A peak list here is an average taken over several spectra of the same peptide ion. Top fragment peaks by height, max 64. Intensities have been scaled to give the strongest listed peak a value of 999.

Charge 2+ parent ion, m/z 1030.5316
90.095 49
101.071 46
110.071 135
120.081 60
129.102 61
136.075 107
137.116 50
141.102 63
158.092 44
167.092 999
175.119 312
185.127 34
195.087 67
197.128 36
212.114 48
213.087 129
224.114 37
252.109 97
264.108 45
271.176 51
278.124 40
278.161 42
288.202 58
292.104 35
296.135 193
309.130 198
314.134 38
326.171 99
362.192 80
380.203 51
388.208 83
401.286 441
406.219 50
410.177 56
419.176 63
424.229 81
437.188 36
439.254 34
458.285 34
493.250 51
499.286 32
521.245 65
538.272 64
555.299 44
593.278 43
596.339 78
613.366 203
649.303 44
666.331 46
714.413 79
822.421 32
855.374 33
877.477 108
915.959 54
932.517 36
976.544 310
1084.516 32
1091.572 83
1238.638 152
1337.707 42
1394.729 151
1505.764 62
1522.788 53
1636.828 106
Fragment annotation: 175.119 y1 +R, 288.202 y2 +L, 401.286 y3 +I, 613.366 y5 +PD, 714.413 y6 +T, 877.477 y7 +Y, 976.544 y8 +V, 1091.572 y9 +D, 1238.638 y10 +F, 1337.707 y11 +V, 1394.729 y12 +G, 1522.788 y13 +Q, 1636.828 y14 +N, 915.959 y15++ +H[+57.0215], 424.229 b3 +KTH[+57.0215], 538.272 b4 +N, 666.331 b5 +Q, 822.421 b7 +GV, 1084.516 b9 +FD, 158.092 y1-NH3, 271.176 y2-NH3, 499.286 y4-NH3, 596.339 y5-NH3, 1505.764 y13-NH3, 406.219 b3-H2O, 521.245 b4-NH3, 649.303 b5-NH3, 213.087 internal-PD, 278.124 internal-TH[+57.0215]-H2O, 296.135 internal-TH[+57.0215], 309.130 internal-H[+57.0215]N, 314.134 internal-TPD, 326.171 internal-PDI, 410.177 internal-TH[+57.0215]N, 437.188 internal-H[+57.0215]NQ, 439.254 internal-PDIL, 101.071 Q immonium, 110.071 H immonium, 120.081 F immonium, 136.075 Y immonium
Suggested sequence: KTH[+57.0215]NQGVFDVYTPDILR
Estimated probability: 95%
Next best: none close
Source protein: Formate acetyltransferase 1 (pflB, P09373)

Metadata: Source organism: Escherichia coli. Precursors were fragmented using HCD.